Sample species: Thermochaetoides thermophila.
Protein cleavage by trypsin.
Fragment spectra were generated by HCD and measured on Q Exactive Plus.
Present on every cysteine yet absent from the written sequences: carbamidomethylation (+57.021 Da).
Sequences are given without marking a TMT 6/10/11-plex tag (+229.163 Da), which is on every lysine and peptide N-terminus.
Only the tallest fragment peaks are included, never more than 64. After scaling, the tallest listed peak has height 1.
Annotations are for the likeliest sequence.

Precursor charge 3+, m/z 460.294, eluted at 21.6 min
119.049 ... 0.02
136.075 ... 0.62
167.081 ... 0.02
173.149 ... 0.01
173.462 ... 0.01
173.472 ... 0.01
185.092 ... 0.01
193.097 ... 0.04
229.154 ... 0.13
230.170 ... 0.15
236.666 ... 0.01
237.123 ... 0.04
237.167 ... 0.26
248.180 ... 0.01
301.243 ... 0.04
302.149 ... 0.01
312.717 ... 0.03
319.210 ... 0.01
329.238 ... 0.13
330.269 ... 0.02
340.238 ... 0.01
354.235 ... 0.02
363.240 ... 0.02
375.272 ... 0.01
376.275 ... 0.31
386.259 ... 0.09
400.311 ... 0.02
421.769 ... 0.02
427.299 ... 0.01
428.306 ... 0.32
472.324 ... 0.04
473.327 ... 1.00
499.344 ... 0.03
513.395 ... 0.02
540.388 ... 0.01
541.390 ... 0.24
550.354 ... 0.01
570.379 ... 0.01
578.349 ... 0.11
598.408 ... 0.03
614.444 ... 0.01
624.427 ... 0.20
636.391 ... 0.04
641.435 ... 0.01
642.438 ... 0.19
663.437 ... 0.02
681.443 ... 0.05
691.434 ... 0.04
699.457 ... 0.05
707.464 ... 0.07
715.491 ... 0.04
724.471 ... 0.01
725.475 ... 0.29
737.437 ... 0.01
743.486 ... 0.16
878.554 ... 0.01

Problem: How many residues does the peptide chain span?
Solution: Length: 8 residues.

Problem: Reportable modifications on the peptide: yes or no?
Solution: No modifications to list.

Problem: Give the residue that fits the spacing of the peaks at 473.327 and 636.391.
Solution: Delta = 163.064; match: tyrosine (Y) (residue mass 163.063).

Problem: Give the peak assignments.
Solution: y2 at 473.327 | immonium Y at 136.075 | b2 at 428.306 | y1 at 376.275 | b5-H2O at 725.475 | y2++ at 237.167 | b3 at 541.390 | b4-H2O at 624.427 | b4 at 642.438 | b5 at 743.486 | cleaved tag at 230.170 | b1 at 329.238 | y3 at 636.391 | a1 at 301.243 | a5 at 715.491 | a2 at 400.311 | a3 at 513.395 | a4 at 614.444 | y4 at 737.437

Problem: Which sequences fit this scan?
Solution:
- VVLTTYPK (very high, 99%)

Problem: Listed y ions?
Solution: y1, y2, y3 and y4.